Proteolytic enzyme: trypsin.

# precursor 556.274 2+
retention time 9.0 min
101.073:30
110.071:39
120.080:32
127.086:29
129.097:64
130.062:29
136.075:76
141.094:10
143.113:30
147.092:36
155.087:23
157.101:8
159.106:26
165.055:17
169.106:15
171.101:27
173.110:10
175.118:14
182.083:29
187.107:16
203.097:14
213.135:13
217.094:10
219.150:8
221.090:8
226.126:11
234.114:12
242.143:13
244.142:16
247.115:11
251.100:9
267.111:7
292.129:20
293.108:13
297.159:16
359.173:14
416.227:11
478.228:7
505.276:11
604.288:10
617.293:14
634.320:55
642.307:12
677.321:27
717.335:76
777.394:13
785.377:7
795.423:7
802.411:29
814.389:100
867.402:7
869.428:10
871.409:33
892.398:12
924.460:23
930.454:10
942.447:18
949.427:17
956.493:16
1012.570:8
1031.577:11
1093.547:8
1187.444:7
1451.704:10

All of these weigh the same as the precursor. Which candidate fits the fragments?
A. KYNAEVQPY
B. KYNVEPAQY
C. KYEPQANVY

Option B: KYNVEPAQY.

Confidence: fairly high
What each peak is: 136.08: immonium Y, 634.32: b5, 182.08: y1, 802.41: b7, 292.13: y2-H2O, 244.14: b4-H2O 2+, 617.29: b5-NH3, 293.11: y2-NH3, 505.28: b4, 930.45: b8, 785.38: b7-NH3, 478.23: y4